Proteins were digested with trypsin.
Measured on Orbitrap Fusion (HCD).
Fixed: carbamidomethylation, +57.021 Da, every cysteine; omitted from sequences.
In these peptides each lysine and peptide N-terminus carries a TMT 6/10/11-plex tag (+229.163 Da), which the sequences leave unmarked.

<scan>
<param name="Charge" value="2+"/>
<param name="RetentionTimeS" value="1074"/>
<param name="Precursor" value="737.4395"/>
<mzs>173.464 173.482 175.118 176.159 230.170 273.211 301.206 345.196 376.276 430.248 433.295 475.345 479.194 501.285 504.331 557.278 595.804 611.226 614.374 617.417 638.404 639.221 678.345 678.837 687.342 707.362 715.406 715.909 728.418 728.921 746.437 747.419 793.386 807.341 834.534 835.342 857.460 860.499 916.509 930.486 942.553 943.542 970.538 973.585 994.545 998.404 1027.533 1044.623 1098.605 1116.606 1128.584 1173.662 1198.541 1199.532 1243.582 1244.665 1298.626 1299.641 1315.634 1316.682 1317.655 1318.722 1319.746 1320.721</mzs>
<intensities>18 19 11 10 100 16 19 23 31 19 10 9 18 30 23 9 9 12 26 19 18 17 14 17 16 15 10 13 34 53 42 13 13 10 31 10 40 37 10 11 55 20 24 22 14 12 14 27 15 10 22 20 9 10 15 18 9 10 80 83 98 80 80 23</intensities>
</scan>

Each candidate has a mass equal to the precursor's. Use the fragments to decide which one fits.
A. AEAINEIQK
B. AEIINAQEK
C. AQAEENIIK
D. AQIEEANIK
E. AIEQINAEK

A
Match counts for b and y ions: 15 for A, 6 for B, 4 for C, 4 for D and 4 for E.

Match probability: 0.99
Assigned peaks: 230.170 is cleaved tag; 273.211 is a1; 301.206 is b1; 376.276 is y1; 430.248 is b2; 501.285 is b3; 504.331 is y2; 614.374 is b4; 617.417 is y3; 728.418 is b5; 728.921 is prec-NH3++; 857.460 is b6; 860.499 is y5; 970.538 is b7; 973.585 is y6; 1044.623 is y7; 1098.605 is b8; 1173.662 is y8